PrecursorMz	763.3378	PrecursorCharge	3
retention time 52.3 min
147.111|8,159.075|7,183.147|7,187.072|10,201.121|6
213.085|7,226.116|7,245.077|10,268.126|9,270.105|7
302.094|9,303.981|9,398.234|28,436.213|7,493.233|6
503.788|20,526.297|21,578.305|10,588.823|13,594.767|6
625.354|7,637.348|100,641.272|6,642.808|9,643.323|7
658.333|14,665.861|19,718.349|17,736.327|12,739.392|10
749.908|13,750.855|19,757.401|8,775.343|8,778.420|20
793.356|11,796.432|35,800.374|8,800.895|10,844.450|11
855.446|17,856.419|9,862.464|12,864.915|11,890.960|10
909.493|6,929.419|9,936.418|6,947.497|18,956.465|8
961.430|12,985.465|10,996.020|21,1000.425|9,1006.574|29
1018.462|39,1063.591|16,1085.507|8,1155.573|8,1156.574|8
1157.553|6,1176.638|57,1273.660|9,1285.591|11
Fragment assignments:
m/z 855.45: y7
m/z 642.81: y11^2
m/z 750.86: y13^2
m/z 864.92: y15^2
m/z 929.42: y16^2
m/z 187.07: b2
m/z 302.09: b3
m/z 159.08: a2
Candidate: GEDEEEVSEAQETPDHAIFR
ID confidence: 90%
Could also be: none
Formula: C95H142N26O40
Monoisotopic mass: 2286.9877 Da
Intensity explained: 10%
Cleavages seen: 7 of 19
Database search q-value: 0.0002
Measured neutral mass: 2286.992 Da
Order not fixed by the main ion series: G1-E2, E6-V7, S8-E9, A10-T13, P14-R20

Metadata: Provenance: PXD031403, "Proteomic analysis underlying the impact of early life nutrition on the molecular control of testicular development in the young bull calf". The sample analysed here came from Bos taurus. Sample details: material: testes parenchyma. Protease used: trypsin. The instrument in this experiment was Q Exactive; ions were fragmented by HCD.